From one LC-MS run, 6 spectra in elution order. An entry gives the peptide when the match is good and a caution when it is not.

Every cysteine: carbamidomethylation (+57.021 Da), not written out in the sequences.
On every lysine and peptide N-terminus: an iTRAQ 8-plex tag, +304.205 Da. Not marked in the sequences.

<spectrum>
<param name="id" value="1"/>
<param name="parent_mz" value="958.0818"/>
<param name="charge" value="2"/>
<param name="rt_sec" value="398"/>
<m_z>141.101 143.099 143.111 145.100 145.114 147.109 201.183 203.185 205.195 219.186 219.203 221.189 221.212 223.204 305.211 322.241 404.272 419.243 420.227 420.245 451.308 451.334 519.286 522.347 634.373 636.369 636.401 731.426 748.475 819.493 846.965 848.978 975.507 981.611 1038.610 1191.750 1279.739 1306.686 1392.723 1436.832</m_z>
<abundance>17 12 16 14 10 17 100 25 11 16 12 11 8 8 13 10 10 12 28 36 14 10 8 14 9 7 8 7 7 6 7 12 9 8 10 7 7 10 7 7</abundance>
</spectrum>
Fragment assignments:
305.211 → whole tag
420.245 → b1
522.347 → y2
636.401 → y3
1038.610 → b4
1279.739 → b6
First choice: DKEGIQNAK (good, 85%) / something else (speculative, 15%)
Theoretical neutral mass: 1914.1303 Da
Precursor error: +9.8 ppm
Bonds covered: 4 of 8
Protein match: Hexokinase-1 (Hk1, P05708)
Position in protein: 345-353
Organism: Rattus norvegicus

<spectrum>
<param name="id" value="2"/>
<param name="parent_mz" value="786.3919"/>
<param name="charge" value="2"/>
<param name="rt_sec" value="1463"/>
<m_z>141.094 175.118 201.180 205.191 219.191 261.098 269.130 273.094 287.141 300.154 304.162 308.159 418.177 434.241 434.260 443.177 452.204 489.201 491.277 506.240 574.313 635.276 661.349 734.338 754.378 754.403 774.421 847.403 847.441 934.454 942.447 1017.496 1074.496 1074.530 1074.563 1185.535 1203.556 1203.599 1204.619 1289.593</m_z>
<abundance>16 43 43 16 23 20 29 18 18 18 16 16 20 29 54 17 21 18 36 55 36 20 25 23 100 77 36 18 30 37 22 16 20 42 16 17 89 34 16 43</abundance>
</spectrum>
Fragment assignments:
175.118 → y1
300.154 → int VEA
304.162 → y2
418.177 → y3-NH3
434.260 → b1
491.277 → b2
506.240 → y4
574.313 → b3-CH4SO
635.276 → y5
661.349 → b4-CH4SO
734.338 → y6
847.441 → y7
934.454 → y8
1074.530 → y10-CH4SO
1204.619 → b9-CH4SO
First choice: EGM[+15.9949]SIVEAMER (firm, 99%)
Theoretical neutral mass: 1570.7638 Da
Precursor error: +3.5 ppm
Bonds covered: 9 of 10

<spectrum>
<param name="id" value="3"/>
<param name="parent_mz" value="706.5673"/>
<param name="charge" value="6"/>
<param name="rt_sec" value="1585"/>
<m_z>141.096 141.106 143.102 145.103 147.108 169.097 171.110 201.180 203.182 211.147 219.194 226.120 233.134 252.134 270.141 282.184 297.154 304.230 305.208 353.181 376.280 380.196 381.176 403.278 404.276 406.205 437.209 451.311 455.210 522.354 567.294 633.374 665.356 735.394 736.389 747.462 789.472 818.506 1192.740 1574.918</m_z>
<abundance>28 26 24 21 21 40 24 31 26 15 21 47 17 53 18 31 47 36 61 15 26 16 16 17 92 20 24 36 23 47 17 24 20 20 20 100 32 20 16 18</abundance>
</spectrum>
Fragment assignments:
252.134 → int PAT-H2O
270.141 → int PAT
297.154 → int APQ
305.208 → whole tag
376.280 → a1
404.276 → b1
451.311 → y1
522.354 → y2
633.374 → y3-NH3
747.462 → y4
789.472 → int PATSK
818.506 → y5
1192.740 → b6
1574.918 → b10
First choice: VPATSKPSPTPTPTPAGAASPLAAVAAPATEAPQAK (tentative, 60%) / something else (tentative, 40%)

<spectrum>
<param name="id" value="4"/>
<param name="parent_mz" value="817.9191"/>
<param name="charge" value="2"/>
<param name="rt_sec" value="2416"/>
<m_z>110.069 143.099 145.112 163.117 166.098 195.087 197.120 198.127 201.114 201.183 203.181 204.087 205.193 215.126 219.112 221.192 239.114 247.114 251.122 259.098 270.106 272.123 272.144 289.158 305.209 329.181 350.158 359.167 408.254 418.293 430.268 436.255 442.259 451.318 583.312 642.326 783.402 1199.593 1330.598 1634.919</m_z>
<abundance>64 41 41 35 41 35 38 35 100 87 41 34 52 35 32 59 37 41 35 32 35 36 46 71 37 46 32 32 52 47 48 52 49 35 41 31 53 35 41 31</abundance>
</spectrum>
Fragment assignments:
289.158 → y2
408.254 → a1
436.255 → b1
583.312 → b2
783.402 → b4
1199.593 → y10
First choice: MFAEYLASENR (good, 90%)
Theoretical neutral mass: 1633.8077 Da
Precursor error: +9.8 ppm
Bonds covered: 4 of 10

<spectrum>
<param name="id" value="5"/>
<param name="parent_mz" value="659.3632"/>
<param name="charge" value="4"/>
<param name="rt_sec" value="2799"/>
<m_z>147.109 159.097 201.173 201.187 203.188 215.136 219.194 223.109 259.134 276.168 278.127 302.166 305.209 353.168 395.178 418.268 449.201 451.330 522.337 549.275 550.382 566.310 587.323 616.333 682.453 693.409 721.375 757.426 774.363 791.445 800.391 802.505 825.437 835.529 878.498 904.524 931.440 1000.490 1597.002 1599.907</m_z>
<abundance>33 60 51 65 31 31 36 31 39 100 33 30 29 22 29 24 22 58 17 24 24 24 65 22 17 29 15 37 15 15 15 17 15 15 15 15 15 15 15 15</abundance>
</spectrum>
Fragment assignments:
276.168 → y2
587.323 → y5
693.409 → b7++
757.426 → y7
791.445 → b9-H2O++
1599.907 → b9
First choice: KVGTYVEVDMFGLPVDTR (good, 90%)
Theoretical neutral mass: 2633.4348 Da
Precursor error: -4.2 ppm
Bonds covered: 5 of 17
Protein match: 1-phosphatidylinositol 4,5-bisphosphate phosphodiesterase beta-1 (Plcb1, P10687)
Position in protein: 692-709
Organism: Rattus norvegicus

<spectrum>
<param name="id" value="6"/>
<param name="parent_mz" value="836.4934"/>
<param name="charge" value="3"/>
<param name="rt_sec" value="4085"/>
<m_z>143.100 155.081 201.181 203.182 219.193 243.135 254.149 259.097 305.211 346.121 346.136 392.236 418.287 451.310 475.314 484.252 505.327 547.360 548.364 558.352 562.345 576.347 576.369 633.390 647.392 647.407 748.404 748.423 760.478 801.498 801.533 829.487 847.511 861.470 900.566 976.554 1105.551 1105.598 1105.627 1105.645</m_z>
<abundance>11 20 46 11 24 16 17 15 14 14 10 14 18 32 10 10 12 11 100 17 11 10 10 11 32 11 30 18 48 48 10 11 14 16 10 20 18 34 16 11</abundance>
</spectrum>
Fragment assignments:
155.081 → int PG
254.149 → int VPG
305.211 → whole tag
346.121 → int SEE
418.287 → b1
451.310 → y1
475.314 → b2
548.364 → y2
558.352 → b3-H2O
576.369 → b3
647.407 → b4
760.478 → b5
801.498 → y5
829.487 → b6-H2O
847.511 → b6
900.566 → y6
976.554 → b7
1105.598 → b8
First choice: LGTAISEEIEFIVPGVPK (firm, 99%)
Theoretical neutral mass: 2506.4508 Da
Precursor error: +3.0 ppm
Bonds covered: 12 of 17

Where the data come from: Species of origin: Rattus norvegicus. The study looks for brain proteins altered in sepsis-associated encephalopathy in a rat model. Rats got cecal ligation and puncture (CLP) or sham surgery, whole brains were taken 24 h later, and pooled brain lysates from both groups were compared by isobaric-labelled quantitative proteomics. Experimental condition: strain: Sprague-Dawley; material: whole brain tissue; time: 24 h after surgery; mixed groups: cecal ligation and puncture sepsis and sham surgery. The protease here was trypsin. Recorded on TripleTOF 5600.